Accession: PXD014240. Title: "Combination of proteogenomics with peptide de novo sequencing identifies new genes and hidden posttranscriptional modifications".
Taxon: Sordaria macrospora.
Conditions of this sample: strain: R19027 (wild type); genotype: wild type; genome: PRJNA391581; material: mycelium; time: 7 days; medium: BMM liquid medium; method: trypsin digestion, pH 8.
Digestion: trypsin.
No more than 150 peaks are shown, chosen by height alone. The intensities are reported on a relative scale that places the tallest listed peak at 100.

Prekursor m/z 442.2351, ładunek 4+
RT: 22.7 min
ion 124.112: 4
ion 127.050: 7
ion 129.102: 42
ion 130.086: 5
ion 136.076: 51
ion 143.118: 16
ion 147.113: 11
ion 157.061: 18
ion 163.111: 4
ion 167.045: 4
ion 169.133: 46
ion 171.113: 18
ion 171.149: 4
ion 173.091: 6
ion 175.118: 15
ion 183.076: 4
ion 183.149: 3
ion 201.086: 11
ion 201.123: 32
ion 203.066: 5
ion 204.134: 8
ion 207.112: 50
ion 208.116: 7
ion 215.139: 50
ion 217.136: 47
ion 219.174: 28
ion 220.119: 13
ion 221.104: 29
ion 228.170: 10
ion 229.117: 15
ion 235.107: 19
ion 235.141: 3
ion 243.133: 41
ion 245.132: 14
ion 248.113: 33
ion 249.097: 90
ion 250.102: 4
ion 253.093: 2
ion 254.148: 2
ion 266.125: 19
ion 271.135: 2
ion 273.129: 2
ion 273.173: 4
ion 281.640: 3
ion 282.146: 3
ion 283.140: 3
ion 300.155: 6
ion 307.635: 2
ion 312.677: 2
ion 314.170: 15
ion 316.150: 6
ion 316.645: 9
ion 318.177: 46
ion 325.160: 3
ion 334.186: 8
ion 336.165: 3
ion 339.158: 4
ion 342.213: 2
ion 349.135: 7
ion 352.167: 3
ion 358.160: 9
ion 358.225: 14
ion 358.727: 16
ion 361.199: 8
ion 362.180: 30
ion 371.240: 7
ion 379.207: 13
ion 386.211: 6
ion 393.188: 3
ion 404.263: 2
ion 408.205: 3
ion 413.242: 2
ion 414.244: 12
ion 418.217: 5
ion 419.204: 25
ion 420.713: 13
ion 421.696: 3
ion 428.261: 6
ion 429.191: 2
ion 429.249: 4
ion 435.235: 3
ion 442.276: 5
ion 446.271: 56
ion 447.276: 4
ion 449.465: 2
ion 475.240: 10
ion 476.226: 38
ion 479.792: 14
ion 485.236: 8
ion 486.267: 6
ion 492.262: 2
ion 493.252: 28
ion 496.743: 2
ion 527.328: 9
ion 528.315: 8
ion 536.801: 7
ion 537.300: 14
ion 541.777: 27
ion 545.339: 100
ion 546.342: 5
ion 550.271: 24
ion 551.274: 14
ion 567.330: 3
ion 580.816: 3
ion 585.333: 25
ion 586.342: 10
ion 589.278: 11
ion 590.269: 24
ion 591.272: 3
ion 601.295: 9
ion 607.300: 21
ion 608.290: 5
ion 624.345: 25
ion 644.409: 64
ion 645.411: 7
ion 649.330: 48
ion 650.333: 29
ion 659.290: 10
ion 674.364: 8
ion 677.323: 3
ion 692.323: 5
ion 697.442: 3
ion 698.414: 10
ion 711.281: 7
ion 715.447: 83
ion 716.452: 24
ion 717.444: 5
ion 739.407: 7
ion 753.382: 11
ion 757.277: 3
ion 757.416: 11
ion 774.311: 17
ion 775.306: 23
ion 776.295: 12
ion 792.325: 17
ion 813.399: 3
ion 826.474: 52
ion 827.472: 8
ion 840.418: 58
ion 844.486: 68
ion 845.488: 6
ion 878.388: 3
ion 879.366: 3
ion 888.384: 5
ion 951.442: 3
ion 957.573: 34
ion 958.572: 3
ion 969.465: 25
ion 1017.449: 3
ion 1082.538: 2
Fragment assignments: {"129.102": "y1-H2O", "130.086": "y1-NH3", "143.118": "int(IG-CO)", "147.113": "y1", "171.113": "int(IG)", "173.091": "int(EA-CO)", "183.076": "int(EA-H2O)", "201.086": "int(EA)", "201.123": "int(DL-CO)", "203.066": "int(SD)", "204.134": "y2", "215.139": "int(LE-CO)", "228.170": "int(VK)", "229.117": "int(DL)", "243.133": "int(LE)", "248.113": "b2-H2O", "249.097": "b2-NH3", "250.102": "b2-NH3 isotope", "266.125": "b2", "273.173": "y5++", "282.146": "int(EAV-H2O)", "300.155": "int(EAV)", "314.170": "int(LEA)", "316.150": "int(SDL)", "318.177": "y3", "339.158": "b7-NH3++", "342.213": "int(VKN)", "358.160": "int(DLE)", "358.225": "y7++", "361.199": "b3-H2O", "362.180": "b3-NH3", "379.207": "b3", "418.217": "b4-H2O", "419.204": "b4-NH3", "428.261": "y4-H2O", "429.249": "y4-NH3", "446.271": "y4", "447.276": "y4 isotope", "475.240": "b5-H2O", "476.226": "b5-NH3", "493.252": "b5", "528.315": "y5-NH3", "536.801": "y10++", "545.339": "y5", "546.342": "y5 isotope", "589.278": "b6-H2O", "590.269": "b6-NH3", "591.272": "b6-NH3 isotope", "607.300": "b6", "644.409": "y6", "645.411": "y6 isotope", "698.414": "y7-NH3", "715.447": "y7", "716.452": "y7 isotope", "792.325": "b8-NH3", "826.474": "y8-H2O", "827.472": "y8-H2O isotope", "844.486": "y8", "845.488": "y8 isotope", "957.573": "y9", "958.572": "y9 isotope"}
Ranking: {"QHIGGNSDLEAVVKNGK": "99%"}
Modified residues: none | Formula: C74H124N24O26 | Calculated mass: 1764.9119 Da | Intensity explained: 57% | Bond coverage: 14 of 16 | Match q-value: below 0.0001 | From protein: Glutaredoxin domain-containing protein (SMACR_03922, A0A8S9A1F4) | Neutral mass: 1764.911 Da
Apparently also in the isolation window: LMLESEGYTKR (3+, m/z 442.90): y1 175.118, b2 245.132, y3 404.263, y5 624.345, y7 840.418, y8 969.465